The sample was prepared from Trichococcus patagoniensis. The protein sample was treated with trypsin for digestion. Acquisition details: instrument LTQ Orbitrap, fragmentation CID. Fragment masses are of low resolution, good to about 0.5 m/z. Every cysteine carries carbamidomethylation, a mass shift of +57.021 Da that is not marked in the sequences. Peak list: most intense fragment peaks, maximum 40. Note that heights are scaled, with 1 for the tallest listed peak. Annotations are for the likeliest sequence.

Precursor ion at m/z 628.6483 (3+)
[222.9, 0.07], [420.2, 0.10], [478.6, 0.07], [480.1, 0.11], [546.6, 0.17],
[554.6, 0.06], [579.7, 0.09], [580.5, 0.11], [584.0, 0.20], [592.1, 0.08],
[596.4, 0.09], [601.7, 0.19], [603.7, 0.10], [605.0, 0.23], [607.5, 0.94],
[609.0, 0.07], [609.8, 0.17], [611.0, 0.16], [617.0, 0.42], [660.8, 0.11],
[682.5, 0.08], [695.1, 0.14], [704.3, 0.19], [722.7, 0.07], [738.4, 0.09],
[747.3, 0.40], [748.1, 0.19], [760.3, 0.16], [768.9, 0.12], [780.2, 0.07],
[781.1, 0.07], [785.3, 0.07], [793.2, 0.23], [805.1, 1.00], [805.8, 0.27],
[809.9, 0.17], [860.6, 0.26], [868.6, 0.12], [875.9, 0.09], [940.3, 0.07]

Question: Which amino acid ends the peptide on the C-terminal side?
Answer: K, that is, lysine.

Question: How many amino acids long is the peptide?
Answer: Number of residues: 16.

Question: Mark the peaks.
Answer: 480.1 y4; 546.6 y9++; 579.7 y15+++; 603.7 y10++; 660.8 y11++; 695.1 y12-H2O++; 704.3 y12++; 738.4 y13-H2O++; 747.3 y13++; 793.2 b7; 805.1 y14++

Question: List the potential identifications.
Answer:
  M(ox)QDSSIDQVIRDFVSK, probability 0.99

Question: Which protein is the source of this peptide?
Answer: Galactose-1-phosphate uridylyltransferase (galT, A0A2T5I996), residues 1 to 16.

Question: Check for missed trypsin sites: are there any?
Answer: No cut occurred after R11, so the count is 1.

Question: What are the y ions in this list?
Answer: y4, y9, y10, y11, y12, y13, y14 and y15.